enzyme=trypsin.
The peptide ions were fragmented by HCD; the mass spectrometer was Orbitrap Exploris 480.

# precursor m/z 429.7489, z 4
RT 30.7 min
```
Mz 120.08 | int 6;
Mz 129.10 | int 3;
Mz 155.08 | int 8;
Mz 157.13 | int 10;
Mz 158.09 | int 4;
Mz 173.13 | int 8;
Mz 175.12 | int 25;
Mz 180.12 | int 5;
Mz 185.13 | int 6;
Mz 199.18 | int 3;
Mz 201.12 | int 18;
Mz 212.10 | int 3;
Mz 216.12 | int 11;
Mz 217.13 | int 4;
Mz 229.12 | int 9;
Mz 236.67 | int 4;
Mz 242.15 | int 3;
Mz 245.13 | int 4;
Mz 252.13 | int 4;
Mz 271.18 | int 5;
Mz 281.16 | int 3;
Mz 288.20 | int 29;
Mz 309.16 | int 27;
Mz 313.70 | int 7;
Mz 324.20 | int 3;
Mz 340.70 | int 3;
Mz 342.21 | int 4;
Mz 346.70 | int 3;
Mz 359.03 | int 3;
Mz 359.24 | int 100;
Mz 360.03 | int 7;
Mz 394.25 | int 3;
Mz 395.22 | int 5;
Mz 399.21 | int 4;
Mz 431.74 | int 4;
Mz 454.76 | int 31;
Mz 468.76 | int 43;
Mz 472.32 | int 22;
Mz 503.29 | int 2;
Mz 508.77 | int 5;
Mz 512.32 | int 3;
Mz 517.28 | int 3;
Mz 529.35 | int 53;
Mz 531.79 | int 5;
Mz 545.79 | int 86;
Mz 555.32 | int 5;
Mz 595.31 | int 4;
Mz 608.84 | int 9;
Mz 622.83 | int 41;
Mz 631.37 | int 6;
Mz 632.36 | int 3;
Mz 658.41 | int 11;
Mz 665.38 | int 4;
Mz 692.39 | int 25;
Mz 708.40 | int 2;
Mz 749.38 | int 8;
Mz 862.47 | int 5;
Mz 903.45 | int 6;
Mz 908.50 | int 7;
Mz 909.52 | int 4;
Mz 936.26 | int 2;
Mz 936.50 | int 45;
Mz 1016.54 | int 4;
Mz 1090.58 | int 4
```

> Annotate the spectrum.
175.12 y1, 288.20 y2, 359.24 y3, 180.12 y3^2, 472.32 y4, 236.67 y4^2, 529.35 y5, 313.70 y6^2, 342.21 y7^2, 229.12 b2, 555.32 b5, 692.39 b6, 346.70 b6^2, 395.22 b7^2, 936.50 b8, 468.76 b8^2, 517.28 b9^2, 1090.58 b10, 545.79 b10^2, 622.83 b12^2, 158.09 y1-NH3, 271.18 y2-NH3, 512.32 y5-NH3, 508.77 b9-NH3^2, 201.12 a2, 908.50 a8, 155.08 int(PG), 157.13 int(LA-CO), 185.13 int(LA), 212.10 int(GPG), 217.13 int(PF-CO), 242.15 int(GLA), 245.13 int(PF), 252.13 int(PGP), 309.16 int(PGPG), 399.21 int(PFPG), 120.08 imm F

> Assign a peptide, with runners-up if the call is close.
DLLGRHPFPGPGLAIR
Posterior probability: 99%

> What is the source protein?
GMP synthase [glutamine-hydrolyzing] (guaA, F0RH22, Cellulophaga lytica), residues 382 to 397.

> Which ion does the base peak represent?
The signal at m/z 359.24 is annotated y3: the last 3 residues (AIR), charge 1+.